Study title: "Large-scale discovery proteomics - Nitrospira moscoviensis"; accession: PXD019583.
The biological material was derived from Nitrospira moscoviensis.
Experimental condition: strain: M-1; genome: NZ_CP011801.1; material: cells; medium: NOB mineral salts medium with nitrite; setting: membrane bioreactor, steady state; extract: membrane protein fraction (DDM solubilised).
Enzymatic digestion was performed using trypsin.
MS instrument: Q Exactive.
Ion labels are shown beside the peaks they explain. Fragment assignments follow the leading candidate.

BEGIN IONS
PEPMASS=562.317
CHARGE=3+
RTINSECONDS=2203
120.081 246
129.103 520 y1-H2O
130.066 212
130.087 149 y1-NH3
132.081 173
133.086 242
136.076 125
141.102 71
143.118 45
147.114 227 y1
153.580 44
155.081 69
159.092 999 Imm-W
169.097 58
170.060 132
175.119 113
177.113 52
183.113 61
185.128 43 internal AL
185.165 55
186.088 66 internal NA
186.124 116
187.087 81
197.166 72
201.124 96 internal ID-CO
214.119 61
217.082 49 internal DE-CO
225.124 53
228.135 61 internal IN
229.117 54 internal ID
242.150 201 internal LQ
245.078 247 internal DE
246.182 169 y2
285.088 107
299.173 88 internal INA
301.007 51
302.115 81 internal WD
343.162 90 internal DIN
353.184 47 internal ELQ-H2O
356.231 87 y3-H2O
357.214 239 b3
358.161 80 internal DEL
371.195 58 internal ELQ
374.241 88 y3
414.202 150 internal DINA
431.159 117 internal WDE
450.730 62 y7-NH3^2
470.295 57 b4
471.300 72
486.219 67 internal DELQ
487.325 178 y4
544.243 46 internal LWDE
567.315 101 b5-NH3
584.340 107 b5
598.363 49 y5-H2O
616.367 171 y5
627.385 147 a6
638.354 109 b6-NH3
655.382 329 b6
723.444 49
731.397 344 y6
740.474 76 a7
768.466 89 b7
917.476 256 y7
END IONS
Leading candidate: KIDINALWDELQVK
Est. probability: 0.99
Chemical formula: C77H125N19O23 | Matched intensity: 72% | Cleavages seen: 11 of 13 | Source protein: DNA-directed RNA polymerase subunit beta' (rpoC, A0A0K2G9J9) | Protein positions: 192-205 | Precursor neutral mass: 1683.929 Da